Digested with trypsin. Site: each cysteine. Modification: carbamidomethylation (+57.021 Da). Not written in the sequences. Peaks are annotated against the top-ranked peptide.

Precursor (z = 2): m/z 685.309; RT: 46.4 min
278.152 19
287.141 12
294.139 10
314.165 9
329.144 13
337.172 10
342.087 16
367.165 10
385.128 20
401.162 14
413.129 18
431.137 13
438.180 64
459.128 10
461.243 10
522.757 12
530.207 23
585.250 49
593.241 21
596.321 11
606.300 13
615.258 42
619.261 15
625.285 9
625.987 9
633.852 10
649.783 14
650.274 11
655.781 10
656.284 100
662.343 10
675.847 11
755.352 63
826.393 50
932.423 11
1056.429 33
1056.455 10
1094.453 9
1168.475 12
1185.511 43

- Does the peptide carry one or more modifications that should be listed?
  No, there is none to report.

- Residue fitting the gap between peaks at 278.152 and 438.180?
  Measured gap 160.028 versus residue mass 160.031: a match to cysteine (C) with carbamidomethylation.

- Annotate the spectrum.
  [(278.15, "y2 +MK"), (438.18, "y3 +C"), (585.25, "y4 +F"), (656.28, "y5 +A"), (755.35, "y6 +V"), (826.39, "y7 +A"), (1056.46, "y9 +DD"), (1185.51, "y10 +E"), (593.24, "y10^2+"), (649.78, "y11^2+ +L"), (314.17, "b3 +ALE"), (615.26, "b6 +DDA"), (932.42, "b9 +VAF"), (1168.48, "y10-NH3"), (401.16, "int. DDAV"), (431.14, "int. EDDA")]

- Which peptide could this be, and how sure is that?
  ALEDDAVAFCMK (prob. 99%)

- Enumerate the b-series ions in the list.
  b3, b6 and b9.

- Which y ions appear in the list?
  y2, y3, y4, y5, y6, y7, y9, y10 and y11.

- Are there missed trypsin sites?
  No, none.

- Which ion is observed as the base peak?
  Peak at m/z 656.284, assigned y5: the last 5 residues (AFCMK), charge 1+.